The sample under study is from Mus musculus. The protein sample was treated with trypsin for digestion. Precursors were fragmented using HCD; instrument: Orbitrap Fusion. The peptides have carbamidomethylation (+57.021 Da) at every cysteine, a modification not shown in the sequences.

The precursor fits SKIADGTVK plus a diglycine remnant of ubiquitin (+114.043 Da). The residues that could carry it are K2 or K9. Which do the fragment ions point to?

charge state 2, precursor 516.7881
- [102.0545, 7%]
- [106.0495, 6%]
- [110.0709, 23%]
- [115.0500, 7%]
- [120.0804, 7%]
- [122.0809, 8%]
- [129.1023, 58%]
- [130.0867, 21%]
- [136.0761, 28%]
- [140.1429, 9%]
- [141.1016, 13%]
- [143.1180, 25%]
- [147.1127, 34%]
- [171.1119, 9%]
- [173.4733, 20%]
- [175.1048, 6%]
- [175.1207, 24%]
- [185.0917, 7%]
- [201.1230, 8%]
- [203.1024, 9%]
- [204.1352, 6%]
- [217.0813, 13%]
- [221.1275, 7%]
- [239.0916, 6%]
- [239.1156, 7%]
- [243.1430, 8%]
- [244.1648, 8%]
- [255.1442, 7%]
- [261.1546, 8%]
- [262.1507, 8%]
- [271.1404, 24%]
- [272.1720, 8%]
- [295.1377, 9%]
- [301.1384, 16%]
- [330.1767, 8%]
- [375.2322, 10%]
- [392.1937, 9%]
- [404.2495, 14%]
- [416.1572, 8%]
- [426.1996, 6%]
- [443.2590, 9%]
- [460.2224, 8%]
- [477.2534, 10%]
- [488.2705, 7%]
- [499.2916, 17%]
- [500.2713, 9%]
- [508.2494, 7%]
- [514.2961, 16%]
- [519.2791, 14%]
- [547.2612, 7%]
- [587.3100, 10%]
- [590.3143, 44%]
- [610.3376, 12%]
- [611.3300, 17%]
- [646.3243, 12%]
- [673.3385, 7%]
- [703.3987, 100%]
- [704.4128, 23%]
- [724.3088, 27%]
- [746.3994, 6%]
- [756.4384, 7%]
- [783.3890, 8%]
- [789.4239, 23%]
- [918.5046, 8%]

The peptide is SK[GG]IADGTVK; the site is K2. A fit to y1 at 147.1127, y6 at 590.3143 and y7 at 703.3987 is obtained with K2 and not with K9.

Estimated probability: 99%
Assigned peaks: y7 (703.3987); y1-H2O (129.1023); y6 (590.3143); y1 (147.1127); y1-NH3 (130.0867); b4 (514.2961); y4 (404.2495); y5 (519.2791); b3 (443.2590); b2 (330.1767)